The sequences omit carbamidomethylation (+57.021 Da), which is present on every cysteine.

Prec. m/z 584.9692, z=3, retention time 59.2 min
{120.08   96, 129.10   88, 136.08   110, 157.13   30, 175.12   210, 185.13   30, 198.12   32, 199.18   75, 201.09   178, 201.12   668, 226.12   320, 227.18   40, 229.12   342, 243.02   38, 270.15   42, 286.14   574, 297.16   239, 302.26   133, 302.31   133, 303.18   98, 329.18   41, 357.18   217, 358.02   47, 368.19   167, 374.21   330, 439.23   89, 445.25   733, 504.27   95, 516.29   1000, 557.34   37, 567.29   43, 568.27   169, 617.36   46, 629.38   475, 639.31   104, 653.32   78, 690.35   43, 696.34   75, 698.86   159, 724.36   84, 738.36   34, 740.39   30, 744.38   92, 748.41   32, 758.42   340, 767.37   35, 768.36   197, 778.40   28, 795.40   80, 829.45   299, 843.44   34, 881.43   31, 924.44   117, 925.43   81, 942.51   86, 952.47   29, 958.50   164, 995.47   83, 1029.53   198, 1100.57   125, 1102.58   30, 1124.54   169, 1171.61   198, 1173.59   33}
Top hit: DLGAPQAAAEAELAAAQR
Est. probability: 0.99
Molecular formula: C73H121N23O27
Intensity explained: 77%
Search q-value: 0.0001
Source protein: Laminin subunit alpha-5 (LAMA5, O15230)
Organism: Homo sapiens
Precursor neutral mass: 1751.886 Da
Order not fixed by the main ion series: D1-L2, P5-Q6
Ions assigned:
157.13  internal LA-28
175.12  y1
185.13  internal LA
198.12  internal PQ-28
201.12  a2
226.12  internal PQ
229.12  b2
286.14  b3
297.16  internal APQ
303.18  y2
329.18  a4
357.18  b4
368.19  internal APQA
374.21  y3
439.23  internal PQAAA
445.25  y4
516.29  y5
568.27  internal PQAAAE
629.38  y6
653.32  b7
690.35  y14-17(2+)
698.86  y14(2+)
724.36  b8
758.42  y7
795.40  b9
829.45  y8
924.44  b10
958.50  y9
995.47  b11
1029.53  y10
1100.57  y11
1171.61  y12

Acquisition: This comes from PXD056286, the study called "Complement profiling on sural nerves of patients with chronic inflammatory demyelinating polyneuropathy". Species of origin: Homo sapiens. Digest: trypsin. Acquisition: HCD on Q Exactive HF.